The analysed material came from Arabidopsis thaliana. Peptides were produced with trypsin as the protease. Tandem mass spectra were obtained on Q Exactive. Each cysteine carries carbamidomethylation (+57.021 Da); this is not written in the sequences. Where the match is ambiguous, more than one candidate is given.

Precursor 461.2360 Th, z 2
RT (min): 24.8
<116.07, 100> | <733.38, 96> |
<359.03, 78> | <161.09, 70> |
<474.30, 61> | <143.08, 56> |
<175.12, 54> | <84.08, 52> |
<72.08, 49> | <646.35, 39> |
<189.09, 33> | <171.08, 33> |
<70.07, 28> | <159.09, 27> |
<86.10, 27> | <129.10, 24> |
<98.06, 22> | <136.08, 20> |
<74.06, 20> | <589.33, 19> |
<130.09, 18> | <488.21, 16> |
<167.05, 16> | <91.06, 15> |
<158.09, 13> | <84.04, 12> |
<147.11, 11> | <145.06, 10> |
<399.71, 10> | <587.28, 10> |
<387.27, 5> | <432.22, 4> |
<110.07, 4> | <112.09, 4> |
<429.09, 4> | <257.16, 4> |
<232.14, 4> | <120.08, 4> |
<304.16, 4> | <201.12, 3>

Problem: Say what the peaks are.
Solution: y(7) at 733.38, a(2) at 161.09, y(4) at 474.30, y(1) at 175.12, immonium V at 72.08, y(6) at 646.35, b(2) at 189.09, b(2)-H2O at 171.08, immonium L/I at 86.10, immonium T at 74.06, y(5) at 589.33, y(1)-NH3 at 158.09, internal SG at 145.06, y(3) at 387.27, immonium R-NH3 at 112.09, y(2)-NH3 at 257.16, internal SL at 201.12

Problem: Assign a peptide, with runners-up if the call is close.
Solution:
1. STSGDSLVR - confident, 99%

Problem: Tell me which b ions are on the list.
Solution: b2.

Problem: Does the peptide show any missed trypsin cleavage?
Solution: It has none.

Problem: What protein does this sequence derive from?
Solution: Cationic amino acid transporter 9, chloroplastic (CAT9, Q9C5D6), residues 42 to 50 (other genes whose proteins hold it: 1).